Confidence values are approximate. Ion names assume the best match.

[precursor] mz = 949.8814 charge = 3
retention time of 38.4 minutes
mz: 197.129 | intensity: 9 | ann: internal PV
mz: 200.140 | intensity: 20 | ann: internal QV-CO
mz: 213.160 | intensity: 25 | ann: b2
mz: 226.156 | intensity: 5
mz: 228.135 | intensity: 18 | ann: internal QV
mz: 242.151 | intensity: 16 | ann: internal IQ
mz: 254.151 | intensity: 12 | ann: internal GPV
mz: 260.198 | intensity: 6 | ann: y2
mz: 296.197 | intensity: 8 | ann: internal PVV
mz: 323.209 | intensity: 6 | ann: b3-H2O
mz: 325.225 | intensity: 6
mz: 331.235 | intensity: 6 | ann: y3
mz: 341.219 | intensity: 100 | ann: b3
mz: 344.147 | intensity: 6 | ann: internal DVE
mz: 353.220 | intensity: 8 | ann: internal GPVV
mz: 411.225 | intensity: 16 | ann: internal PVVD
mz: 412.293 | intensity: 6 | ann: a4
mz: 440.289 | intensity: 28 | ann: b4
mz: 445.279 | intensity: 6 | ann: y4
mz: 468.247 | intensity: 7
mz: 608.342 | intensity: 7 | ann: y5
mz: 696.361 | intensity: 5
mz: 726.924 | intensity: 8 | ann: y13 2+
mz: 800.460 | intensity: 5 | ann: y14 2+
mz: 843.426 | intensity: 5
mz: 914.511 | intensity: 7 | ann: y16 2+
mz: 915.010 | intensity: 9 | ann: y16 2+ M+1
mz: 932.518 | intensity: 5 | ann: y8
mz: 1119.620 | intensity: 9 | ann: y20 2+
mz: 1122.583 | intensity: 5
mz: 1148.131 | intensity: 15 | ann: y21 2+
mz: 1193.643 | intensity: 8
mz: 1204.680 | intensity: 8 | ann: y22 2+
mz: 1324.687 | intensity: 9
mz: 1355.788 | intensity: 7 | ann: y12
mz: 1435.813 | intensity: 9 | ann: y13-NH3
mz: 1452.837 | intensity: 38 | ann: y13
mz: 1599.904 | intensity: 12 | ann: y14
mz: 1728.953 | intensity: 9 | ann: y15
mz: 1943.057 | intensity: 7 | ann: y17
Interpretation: VIQVIGPVVDVEFPPGRLPNIYNALK
Probability: 0.99
Not ruled out: nothing close
PTMs: none | Formula: C134H215N33O35 | Calculated monoisotopic mass: 2846.6058 Da | Mass error: +5.8 ppm | Explained intensity: 90% | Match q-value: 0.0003 | From protein: ATP synthase subunit beta (atpD, A0A0K2G7Z8) | Precursor neutral mass: 2846.622 Da

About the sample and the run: organism=Nitrospira moscoviensis. enzyme=trypsin. Tandem mass spectra were obtained on Q Exactive.